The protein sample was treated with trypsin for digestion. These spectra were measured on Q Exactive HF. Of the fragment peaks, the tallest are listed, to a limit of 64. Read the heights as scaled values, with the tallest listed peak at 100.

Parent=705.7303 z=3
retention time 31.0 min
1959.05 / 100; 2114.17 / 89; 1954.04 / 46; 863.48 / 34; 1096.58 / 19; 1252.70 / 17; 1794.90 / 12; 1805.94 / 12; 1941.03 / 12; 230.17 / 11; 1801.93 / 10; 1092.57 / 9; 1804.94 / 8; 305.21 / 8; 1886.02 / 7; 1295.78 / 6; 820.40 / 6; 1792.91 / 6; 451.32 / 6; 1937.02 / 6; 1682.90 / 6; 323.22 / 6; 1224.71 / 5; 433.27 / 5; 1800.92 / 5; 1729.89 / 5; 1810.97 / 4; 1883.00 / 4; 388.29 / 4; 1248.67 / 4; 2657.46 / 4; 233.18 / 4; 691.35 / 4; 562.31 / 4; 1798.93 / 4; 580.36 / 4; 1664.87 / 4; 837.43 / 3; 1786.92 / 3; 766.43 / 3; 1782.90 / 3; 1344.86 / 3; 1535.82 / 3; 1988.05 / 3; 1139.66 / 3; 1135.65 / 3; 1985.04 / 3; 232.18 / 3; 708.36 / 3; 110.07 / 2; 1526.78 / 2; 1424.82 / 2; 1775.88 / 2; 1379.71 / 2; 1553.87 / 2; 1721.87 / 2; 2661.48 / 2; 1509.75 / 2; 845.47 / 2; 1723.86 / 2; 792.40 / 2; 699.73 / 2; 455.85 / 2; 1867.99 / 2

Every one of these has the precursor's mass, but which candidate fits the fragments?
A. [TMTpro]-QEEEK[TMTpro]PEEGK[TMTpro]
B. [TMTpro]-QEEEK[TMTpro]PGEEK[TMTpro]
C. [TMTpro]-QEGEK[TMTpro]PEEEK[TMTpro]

B; [TMTpro]-QEEEK[TMTpro]PGEEK[TMTpro]. For the b and y ions, the match counts are 13 for A, 15 for B and 8 for C.

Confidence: 99%
Fragment annotation:
tag ion 305.21
b1 433.27
y1 451.32
b2 562.31
y2 580.36
b3 691.35
precursor-18^3 699.73
y4 766.43
a4 792.40
b4 820.40
y5-18 845.47
y5 863.48
a5 1224.71
b5 1252.70
y6 1295.78
y7 1424.82
b8 1535.82
y8 1553.87
b9 1664.87
y9 1682.90